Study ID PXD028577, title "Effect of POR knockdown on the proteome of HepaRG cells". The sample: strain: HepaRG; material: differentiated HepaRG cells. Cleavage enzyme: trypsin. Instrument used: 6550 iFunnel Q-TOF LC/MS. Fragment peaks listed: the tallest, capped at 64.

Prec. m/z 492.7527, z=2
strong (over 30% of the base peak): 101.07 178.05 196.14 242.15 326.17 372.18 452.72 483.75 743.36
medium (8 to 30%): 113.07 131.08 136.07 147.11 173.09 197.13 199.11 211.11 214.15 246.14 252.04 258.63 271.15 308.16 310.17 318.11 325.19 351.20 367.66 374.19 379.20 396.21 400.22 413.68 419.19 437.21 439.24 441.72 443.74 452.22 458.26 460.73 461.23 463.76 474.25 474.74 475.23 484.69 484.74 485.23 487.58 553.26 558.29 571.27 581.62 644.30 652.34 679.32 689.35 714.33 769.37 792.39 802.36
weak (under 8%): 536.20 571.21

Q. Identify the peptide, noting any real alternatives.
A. QITASSSYK, high

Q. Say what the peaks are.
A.
483.75  prec-H2O^2+
326.17  b3-NH3
101.07  a1
372.18  y7^2+
242.15  b2
743.36  y7
571.27  y5
310.17  y2
379.20  y3-H2O
214.15  a2
147.11  y1
136.07  imm(Y)
553.26  y5-H2O
325.19  b3-H2O

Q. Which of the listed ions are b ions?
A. b2.

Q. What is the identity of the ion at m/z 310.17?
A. The m/z 310.17 peak is y2, meaning the last 2 residues (YK), charge 1+.